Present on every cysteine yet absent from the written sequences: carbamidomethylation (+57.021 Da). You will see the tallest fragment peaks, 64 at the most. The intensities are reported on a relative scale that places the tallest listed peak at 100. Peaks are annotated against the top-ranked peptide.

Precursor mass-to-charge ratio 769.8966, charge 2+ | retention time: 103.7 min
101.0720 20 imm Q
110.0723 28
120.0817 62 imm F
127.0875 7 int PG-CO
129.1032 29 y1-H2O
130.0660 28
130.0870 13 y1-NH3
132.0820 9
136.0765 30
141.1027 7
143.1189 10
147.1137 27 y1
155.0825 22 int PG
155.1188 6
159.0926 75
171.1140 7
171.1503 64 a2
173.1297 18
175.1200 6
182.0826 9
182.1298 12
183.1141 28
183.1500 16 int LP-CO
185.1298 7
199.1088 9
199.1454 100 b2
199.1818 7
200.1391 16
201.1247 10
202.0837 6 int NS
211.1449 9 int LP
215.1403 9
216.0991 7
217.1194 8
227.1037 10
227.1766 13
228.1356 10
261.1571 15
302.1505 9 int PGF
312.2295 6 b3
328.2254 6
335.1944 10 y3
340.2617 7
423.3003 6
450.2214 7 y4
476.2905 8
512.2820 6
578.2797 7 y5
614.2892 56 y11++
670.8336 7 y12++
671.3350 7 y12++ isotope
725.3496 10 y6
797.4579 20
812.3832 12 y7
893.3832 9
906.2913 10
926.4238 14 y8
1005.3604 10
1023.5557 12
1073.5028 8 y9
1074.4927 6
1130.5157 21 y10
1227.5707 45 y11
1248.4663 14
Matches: {"VVLPGFNSFQDSTK": "99%"}
Theoretical neutral mass: 1537.7777 Da | Share of listed intensity explained: 54% | Cleavages seen: 11 of 13 | Organism: Candida albicans | Neutral mass: 1537.779 Da | Order not fixed by the main ion series: S12-T13

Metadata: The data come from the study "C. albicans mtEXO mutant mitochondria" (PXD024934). Sample organism: Candida albicans. Experimental condition: material: isolated mitochondria; extract: FASP trypsin digest. The digestion used trypsin. Instrument: LTQ Orbitrap Elite (fragmentation by HCD).